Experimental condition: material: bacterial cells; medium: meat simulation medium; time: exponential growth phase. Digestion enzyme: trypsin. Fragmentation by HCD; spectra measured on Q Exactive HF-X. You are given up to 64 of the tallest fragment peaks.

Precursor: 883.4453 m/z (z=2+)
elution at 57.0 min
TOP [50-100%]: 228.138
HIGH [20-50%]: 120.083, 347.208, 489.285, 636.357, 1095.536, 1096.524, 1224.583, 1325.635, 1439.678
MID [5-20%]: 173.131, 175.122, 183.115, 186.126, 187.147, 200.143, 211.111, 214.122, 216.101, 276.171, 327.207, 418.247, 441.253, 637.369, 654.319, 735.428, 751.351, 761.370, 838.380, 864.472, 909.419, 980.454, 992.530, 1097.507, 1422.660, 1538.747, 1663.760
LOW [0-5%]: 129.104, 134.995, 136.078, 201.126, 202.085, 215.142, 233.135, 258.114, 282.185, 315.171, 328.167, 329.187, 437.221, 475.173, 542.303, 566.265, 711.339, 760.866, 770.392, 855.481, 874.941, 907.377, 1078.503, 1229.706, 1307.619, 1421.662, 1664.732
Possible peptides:
* INVNTECQEVFAAATR (very high, 99%)
Elemental formula: C74H120N22O26S; Theoretical neutral mass: 1764.8465 Da; Mass error: +16.7 ppm; Share of listed intensity explained: 75%; Backbone bonds with an ion: 14 of 15; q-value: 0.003; Measured neutral mass: 1764.876 Da; Residues whose order the peaks leave open: I1-N2
What each peak is: immonium F at 120.083, y1 at 175.122, internal NV-28 at 186.126, a2 at 200.143, b2-17 at 211.111, internal NV at 214.122, internal NT at 216.101, b2 at 228.138, internal QE at 258.114, y2 at 276.171, internal VNT at 315.171, b3 at 327.207, internal NVN at 328.167, y3 at 347.208, y4 at 418.247, b4 at 441.253, y5 at 489.285, b5 at 542.303, y6 at 636.357, b6-17 at 654.319, y13-18^2 at 711.339, y7 at 735.428, y14-18^2 at 760.866, y14-17^2 at 761.370, y8 at 864.472, y9 at 992.530, y10 at 1095.536, y11 at 1224.583, y12-18 at 1307.619, y12 at 1325.635, y13-18 at 1421.662, y13-17 at 1422.660, y13 at 1439.678, y14 at 1538.747